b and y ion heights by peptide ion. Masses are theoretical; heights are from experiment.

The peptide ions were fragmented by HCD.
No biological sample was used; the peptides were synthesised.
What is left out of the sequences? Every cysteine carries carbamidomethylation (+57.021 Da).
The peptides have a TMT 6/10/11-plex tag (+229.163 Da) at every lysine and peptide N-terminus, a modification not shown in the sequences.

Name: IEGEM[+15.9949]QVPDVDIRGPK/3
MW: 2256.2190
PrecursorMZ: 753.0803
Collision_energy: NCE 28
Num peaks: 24
343.254 5 b1
343.729 3 y4(2+)
376.276 4 y1
400.271 100 y5(2+)
457.785 1 y6(2+)
472.297 5 b2
473.328 1 y2
507.319 42 y7(2+)
530.350 4 y3
613.359 10 y9(2+)
658.361 5 b4
662.893 3 y10(2+)
726.922 1 y11(2+)
800.440 1 y12(2+)
805.396 3 b5
864.445 3 b13(2+)
864.961 3 y13(2+)
893.472 5 y14(2+)
933.455 3 b6
957.993 4 y15(2+)
1032.523 6 b7
1225.710 4 y9
1244.603 5 b9
1458.698 5 b11

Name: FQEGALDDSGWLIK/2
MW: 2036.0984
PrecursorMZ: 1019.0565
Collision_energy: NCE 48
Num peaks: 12
376.276 84 y1
377.239 100 b1
489.360 30 y2
505.297 67 b2
602.444 14 y3
634.340 45 b3
691.361 60 b4
762.398 42 b5
875.482 13 b6
990.509 17 b7
1105.536 18 b8
1249.590 5 b10

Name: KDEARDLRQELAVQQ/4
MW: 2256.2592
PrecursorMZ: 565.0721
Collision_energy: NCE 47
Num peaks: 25
147.076 68 y1
275.135 2 y2
294.218 7 b1(2+)
351.731 63 b2(2+)
353.550 3 b5(3+)
391.892 13 b6(3+)
416.252 32 b3(2+)
429.587 5 b7(3+)
451.771 5 b4(2+)
481.621 23 b8(3+)
486.267 5 y8(2+)
524.307 12 b9(3+)
529.822 7 b5(2+)
542.809 3 y9(2+)
558.325 63 y5
567.321 100 b10(3+)
587.335 40 b6(2+)
587.428 10 b1
605.016 35 b11(3+)
628.695 13 b12(3+)
643.877 8 b7(2+)
702.455 53 b2
721.928 7 b8(2+)
831.498 12 b3
850.478 13 b10(2+)

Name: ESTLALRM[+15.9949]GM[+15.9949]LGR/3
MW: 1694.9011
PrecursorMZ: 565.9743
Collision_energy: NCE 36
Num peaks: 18
175.119 48 y1
232.140 15 y2
345.224 18 y3
359.213 21 b1
446.245 10 b2
492.260 2 y4
500.803 41 b7(2+)
547.292 62 b3
549.281 21 y5
574.321 3 b8(2+)
602.831 11 b9(2+)
660.377 71 b4
676.349 11 b10(2+)
696.317 6 y6
731.414 100 b5
732.891 4 b11(2+)
761.402 6 b12(2+)
844.498 26 b6